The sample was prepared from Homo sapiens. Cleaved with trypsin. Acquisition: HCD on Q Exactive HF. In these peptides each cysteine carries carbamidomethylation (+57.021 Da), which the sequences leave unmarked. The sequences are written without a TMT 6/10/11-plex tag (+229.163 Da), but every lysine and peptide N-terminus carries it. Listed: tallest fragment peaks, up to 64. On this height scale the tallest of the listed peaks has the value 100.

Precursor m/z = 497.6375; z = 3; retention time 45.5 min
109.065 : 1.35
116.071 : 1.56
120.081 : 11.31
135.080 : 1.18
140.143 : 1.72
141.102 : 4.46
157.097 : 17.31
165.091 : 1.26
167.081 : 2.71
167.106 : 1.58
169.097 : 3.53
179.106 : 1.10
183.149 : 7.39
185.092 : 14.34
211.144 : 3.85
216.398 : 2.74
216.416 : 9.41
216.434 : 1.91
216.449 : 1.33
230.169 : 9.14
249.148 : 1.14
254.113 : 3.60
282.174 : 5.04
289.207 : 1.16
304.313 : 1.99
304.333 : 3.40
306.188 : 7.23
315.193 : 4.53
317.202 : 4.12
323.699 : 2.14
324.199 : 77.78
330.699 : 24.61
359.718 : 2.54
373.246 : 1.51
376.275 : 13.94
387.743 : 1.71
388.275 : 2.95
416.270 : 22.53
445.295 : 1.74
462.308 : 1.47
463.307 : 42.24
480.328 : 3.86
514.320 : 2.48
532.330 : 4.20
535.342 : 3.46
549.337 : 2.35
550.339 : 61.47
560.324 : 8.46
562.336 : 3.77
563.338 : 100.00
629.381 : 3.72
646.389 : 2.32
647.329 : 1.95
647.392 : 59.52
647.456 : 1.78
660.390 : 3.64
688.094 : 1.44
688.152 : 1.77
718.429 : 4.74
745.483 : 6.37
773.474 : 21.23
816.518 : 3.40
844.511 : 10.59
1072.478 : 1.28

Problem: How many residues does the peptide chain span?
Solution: Number of residues: 10.

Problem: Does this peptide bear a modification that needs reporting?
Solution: No, nothing to report.

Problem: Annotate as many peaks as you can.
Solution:
* 376.275 = y1 +K
* 463.307 = y2 +S
* 550.339 = y3 +S
* 647.392 = y4 +P
* 324.199 = y4++
* 718.429 = y5 +A
* 359.718 = y5++
* 317.202 = b1 +S
* 416.270 = b2 +V
* 563.338 = b3 +F
* 660.390 = b4 +P
* 773.474 = b5 +L
* 844.511 = b6 +A
* 445.295 = y2-H2O
* 532.330 = y3-H2O
* 629.381 = y4-H2O
* 315.193 = y4-H2O++
* 289.207 = a1
* 388.275 = a2
* 535.342 = a3
* 745.483 = a5
* 816.518 = a6
* 141.102 = internal-AP-CO
* 157.097 = internal-PS-CO
* 167.081 = internal-PS-H2O
* 169.097 = internal-AP
* 183.149 = internal-PL-CO
* 185.092 = internal-PS
* 211.144 = internal-PL
* 120.081 = imm F
* 230.169 = intact tag

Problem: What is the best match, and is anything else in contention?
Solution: SVFPLAPSSK (0.99)

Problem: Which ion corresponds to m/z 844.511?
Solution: Peak at m/z 844.511, assigned b6: the first 6 residues (SVFPLA), charge 1+.

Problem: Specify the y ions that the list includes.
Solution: y1, y2, y3, y4 and y5.

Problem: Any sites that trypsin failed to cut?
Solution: No site was missed.

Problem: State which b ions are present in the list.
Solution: b1, b2, b3, b4, b5 and b6.